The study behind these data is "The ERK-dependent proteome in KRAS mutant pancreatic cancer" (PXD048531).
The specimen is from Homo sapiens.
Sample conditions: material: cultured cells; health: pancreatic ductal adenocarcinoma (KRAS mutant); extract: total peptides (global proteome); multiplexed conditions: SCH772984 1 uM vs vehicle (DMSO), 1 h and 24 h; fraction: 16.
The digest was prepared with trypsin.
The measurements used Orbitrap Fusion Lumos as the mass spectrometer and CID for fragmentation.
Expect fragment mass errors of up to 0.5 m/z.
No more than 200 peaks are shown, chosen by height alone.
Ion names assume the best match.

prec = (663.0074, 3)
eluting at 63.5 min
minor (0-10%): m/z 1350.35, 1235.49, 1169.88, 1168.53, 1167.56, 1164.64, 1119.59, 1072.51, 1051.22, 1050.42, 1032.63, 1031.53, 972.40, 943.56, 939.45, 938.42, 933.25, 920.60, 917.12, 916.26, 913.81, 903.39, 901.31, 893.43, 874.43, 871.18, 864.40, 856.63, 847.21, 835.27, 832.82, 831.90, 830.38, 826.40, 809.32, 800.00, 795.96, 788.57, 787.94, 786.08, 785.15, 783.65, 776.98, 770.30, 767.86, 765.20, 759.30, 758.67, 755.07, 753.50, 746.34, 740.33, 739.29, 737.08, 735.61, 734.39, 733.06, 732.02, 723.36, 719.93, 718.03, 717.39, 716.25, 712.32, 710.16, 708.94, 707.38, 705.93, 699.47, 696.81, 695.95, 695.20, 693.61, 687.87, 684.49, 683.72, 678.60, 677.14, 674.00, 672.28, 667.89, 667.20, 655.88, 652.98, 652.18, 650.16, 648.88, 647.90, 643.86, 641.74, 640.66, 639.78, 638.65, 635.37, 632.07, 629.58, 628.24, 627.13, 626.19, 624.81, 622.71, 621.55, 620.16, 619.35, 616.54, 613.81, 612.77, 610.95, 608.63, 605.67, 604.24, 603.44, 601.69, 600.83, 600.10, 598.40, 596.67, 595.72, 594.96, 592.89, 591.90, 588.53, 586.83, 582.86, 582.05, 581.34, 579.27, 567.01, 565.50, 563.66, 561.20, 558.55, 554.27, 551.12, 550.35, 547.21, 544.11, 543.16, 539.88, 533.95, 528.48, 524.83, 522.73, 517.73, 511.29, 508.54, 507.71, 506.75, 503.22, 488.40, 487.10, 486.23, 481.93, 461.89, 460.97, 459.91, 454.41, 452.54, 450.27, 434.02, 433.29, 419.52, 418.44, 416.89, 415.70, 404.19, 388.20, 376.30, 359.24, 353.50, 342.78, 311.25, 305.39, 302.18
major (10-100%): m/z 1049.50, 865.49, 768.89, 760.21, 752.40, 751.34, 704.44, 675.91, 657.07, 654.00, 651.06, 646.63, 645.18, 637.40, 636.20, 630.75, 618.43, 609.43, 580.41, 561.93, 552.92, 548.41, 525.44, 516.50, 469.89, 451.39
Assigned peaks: [(451.39, "y1 +K[TMTpro]"), (580.41, "y2 +E"), (637.40, "y3 +G"), (752.40, "y4 +D"), (938.42, "y5 +W"), (469.89, "y5++"), (561.93, "y7++ +PS"), (418.44, "b1 +[TMTpro]-I"), (751.34, "b4 +M[Oxidation]AD"), (865.49, "b5 +N"), (481.93, "b6++ +P"), (1049.50, "b7 +S"), (525.44, "b7++"), (675.91, "b9++ +WD"), (704.44, "b10++ +G"), (768.89, "b11++ +E"), (552.92, "y7-H2O++"), (1031.53, "b7-H2O"), (516.50, "b7-H2O++"), (609.43, "b8-H2O++"), (618.43, "b8++ or b3-H2O"), (657.07, "p-H2O+++"), (419.52, "b1 M+1"), (452.54, "y1 M+1"), (581.34, "y2 M+1"), (753.50, "y4 M+1"), (939.45, "y5 M+1"), (1032.63, "b7-H2O M+1"), (1050.42, "b7 M+1")]
Match: [TMTpro]-IM[Oxidation]ADNPSWDGEK[TMTpro] (prob. 0.99)
Modifications: a TMTpro tag on the N-terminus, oxidation on M2 and a TMTpro tag on K12 | Molecular formula: C74[13C]14H137N17[15N]4O28S | Calculated mass: 1986.0014 Da | Cleavages seen: 9 of 11 | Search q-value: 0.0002 | Measured neutral mass: 1986.000 Da